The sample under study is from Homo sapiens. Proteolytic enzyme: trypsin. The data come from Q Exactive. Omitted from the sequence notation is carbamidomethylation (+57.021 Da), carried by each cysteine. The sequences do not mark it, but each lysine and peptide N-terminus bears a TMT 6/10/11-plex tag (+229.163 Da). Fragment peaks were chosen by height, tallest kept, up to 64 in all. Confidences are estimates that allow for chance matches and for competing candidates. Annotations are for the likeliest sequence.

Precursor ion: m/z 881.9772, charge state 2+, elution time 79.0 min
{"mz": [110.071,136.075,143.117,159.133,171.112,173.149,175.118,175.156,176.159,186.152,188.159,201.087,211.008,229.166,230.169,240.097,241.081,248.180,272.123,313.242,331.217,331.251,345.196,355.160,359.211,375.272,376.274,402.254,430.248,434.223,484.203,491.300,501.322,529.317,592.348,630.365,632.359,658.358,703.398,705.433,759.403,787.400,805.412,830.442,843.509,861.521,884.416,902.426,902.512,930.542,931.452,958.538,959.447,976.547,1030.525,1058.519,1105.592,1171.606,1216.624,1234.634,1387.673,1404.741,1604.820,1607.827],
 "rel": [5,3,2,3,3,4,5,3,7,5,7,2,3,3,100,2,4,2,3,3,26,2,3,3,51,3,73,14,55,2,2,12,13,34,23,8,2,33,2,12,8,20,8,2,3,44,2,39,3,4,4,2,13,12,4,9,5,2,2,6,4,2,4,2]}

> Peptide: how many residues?
Residues: 12.

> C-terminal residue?
Lysine [K].

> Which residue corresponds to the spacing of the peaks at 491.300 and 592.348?
Difference 101.048, in line with threonine (T) (residue mass 101.048).

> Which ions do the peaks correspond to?
376.274 y1, 491.300 y2, 592.348 y3, 705.433 y4, 861.521 y6, 976.547 y7, 1105.592 y8, 1234.634 y9, 1404.741 y11, 359.211 b1, 430.248 b2, 529.317 b3, 658.358 b4, 787.400 b5, 902.426 b6, 959.447 b7, 1058.519 b8, 1171.606 b9, 1387.673 b11, 843.509 y6-H2O, 958.538 y7-H2O, 1216.624 y9-H2O, 884.416 b6-H2O, 331.217 a1, 402.254 a2, 501.322 a3, 630.365 a4, 759.403 a5, 931.452 a7, 1030.525 a8, 143.117 internal AV-CO, 171.112 internal AV, 272.123 internal N[Deamidated]GV, 230.169 tag ion

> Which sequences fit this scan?
EAVEEN[Deamidated]GVITDK - almost certain

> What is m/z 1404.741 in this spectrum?
The peak at m/z 1404.741 belongs to y11, i.e. the last 11 residues (AVEENGVITDK), charge 1+.